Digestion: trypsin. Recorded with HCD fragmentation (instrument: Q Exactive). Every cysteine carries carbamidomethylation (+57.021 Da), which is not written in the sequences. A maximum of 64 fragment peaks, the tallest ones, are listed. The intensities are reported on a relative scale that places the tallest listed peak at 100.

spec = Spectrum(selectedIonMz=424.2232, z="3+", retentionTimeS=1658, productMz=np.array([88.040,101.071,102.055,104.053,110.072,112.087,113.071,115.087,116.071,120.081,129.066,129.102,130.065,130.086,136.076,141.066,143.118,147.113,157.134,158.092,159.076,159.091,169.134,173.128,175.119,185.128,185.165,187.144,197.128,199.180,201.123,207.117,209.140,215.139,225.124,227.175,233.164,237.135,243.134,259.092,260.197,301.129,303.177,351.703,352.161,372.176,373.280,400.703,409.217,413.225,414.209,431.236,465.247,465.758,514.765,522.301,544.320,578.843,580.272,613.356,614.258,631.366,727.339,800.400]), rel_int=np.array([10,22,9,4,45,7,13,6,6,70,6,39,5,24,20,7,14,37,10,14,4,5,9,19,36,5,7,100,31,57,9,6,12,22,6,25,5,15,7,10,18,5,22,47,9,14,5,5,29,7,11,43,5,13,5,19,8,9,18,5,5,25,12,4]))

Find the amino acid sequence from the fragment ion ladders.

Since the precursor at m/z 424.2232 has charge 3+, its neutral mass is 1269.648 Da.

y ions, from the C-terminus, starting at water plus a proton (19.018):
y1 175.119: +156.101 = R
y? 303.177: +128.058 = maybe Q, or A + G; order not shown
y? 431.236: +128.059 = Q
y? 544.320: +113.084 = L/I
Gap from the last y ion to MH+: 726.34 = an unread stretch

b ions read from the N-terminal end; the starting point is a proton (1.007):
b2 237.135: +236.128 = maybe H + V; order not shown
b3 352.161: +115.026 = D
b4 465.247: +113.086 = L/I
b5 580.272: +115.025 = D
b6 727.339: +147.067 = F

What the steps support is [gap 236.128]DLDFLQ[gap 128.058]R; they leave the rest open. Mass does not tell L from I, so L stands for either.

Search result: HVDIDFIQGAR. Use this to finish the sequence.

HV accounts for the 236.128 gap (calc. 236.127).
GA accounts for the 128.058 gap (calc. 128.059).
Whole peptide: calculated 1269.647 Da, measured 1269.648.

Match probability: 99%
Fragment ions:
88.04	imm. D
101.07	imm. Q
110.07	imm. H
112.09	imm. R-NH3
120.08	imm. F
158.09	y1-NH3
175.12	y1
209.14	a2
237.14	b2
303.18	y3
352.16	b3
413.23	y4-H2O
414.21	y4-NH3
431.24	y4
465.25	b4
544.32	y5
580.27	b5
727.34	b6